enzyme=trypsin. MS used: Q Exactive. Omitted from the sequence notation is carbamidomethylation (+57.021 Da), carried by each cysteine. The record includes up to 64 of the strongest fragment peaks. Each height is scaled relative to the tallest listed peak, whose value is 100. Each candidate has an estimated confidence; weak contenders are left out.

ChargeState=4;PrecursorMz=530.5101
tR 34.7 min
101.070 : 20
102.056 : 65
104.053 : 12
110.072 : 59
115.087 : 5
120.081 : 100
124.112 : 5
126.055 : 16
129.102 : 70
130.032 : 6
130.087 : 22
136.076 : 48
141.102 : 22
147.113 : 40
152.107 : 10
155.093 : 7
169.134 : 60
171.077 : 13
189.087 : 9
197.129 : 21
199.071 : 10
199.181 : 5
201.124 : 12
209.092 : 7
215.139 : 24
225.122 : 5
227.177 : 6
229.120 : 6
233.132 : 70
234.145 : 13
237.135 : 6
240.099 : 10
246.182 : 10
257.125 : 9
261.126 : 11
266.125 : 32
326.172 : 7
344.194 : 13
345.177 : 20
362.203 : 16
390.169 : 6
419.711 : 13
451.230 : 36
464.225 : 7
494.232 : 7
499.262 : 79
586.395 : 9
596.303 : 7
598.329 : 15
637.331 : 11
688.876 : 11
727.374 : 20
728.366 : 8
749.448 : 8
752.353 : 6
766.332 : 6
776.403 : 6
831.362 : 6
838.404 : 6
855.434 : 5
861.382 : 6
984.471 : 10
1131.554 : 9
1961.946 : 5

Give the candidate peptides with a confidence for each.
M[Oxidation]IELNKENFEQEVHQSK
Match confidence: firm, 99%
Lower-ranked matches: none in contention

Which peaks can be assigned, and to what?
m/z 101.070: imm. Q
m/z 102.056: imm. E
m/z 104.053: imm. M
m/z 110.072: imm. H
m/z 120.081: imm. F
m/z 129.102: y1-H2O
m/z 130.087: y1-NH3
m/z 147.113: y1
m/z 197.129: b2-CH4SO
m/z 201.124: EV-CO internal
m/z 229.120: EV internal
m/z 233.132: a2
m/z 234.145: y2
m/z 237.135: VH internal
m/z 261.126: b2
m/z 266.125: HQ internal
m/z 326.172: b3-CH4SO
m/z 344.194: y3-H2O
m/z 345.177: y3-NH3
m/z 362.203: y3
m/z 390.169: b3
m/z 419.711: y7-NH3 2+
m/z 494.232: QEVH internal
m/z 499.262: y4
m/z 598.329: y5
m/z 727.374: y6
m/z 728.366: b6-NH3
m/z 838.404: y7-NH3
m/z 855.434: y7
m/z 984.471: y8
m/z 1131.554: y9